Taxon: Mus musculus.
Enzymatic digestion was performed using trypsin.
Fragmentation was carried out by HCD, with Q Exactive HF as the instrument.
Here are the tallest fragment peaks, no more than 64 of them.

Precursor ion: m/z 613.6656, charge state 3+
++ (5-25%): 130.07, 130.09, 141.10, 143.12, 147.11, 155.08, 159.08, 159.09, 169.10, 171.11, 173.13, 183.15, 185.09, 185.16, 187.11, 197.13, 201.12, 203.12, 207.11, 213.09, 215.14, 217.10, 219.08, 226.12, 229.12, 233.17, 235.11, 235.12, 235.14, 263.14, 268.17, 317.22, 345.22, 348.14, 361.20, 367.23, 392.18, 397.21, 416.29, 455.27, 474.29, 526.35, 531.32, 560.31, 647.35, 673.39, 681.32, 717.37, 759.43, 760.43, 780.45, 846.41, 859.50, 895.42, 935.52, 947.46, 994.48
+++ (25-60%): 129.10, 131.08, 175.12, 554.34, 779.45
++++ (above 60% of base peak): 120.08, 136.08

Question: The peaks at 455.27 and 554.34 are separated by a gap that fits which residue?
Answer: Between the peaks lies a gap of 99.07, matching valine (V), for which the residue mass is 99.07.

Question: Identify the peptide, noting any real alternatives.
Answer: RQGIVPAGLTENELWR
Conf.: confident
Runners-up: none

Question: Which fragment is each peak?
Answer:
y1 175.12
y2 361.20
y3 474.29
y5 717.37
y6 846.41
y7 947.46
b4 455.27
b5 554.34
b8 779.45
a5 526.35
imm W 159.09

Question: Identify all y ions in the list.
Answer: y1, y2, y3, y5, y6 and y7.

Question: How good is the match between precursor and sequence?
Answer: The deviation from the calculated m/z of 613.6672 is -2.7 ppm.

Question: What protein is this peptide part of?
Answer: Sideroflexin-1 (Sfxn1, Q99JR1), residues 55 to 70.